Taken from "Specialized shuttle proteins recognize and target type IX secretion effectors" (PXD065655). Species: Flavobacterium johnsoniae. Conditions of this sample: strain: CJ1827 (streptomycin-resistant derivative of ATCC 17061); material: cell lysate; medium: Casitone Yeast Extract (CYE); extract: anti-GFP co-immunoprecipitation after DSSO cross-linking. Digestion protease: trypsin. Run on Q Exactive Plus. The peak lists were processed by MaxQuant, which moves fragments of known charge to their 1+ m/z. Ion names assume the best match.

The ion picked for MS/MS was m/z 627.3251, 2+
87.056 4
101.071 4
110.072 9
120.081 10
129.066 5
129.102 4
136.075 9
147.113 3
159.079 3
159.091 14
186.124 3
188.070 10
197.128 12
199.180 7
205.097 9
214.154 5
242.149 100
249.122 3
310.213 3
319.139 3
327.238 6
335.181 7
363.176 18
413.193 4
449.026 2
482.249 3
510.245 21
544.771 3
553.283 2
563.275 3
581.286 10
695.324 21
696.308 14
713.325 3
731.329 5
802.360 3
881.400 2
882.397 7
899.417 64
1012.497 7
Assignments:
ion	m/z
y1	205.097
y2	319.139
y6	731.329
y7	802.360
y8	899.417
y9	1012.497
b2	129.066
b3	242.149
a2	101.071
a3	214.154
int PAGH	363.176
int AGHF	413.193
int PAGHF	510.245
int PAGHFA	581.286
N immonium	87.056
H immonium	110.072
F immonium	120.081
W immonium	159.091
Plausible peptides:
- GAILPAGHFANW (99%)
PTMs: none | Calculated mass: 1252.6353 Da | Precursor mass error: +0.3 ppm | Intensity explained: 69% | Bonds covered: 7 of 11 | Observed mass: 1252.636 Da | Cleavage: one end was not made by the enzyme | Order taken from the database: G1-A2, G7-A10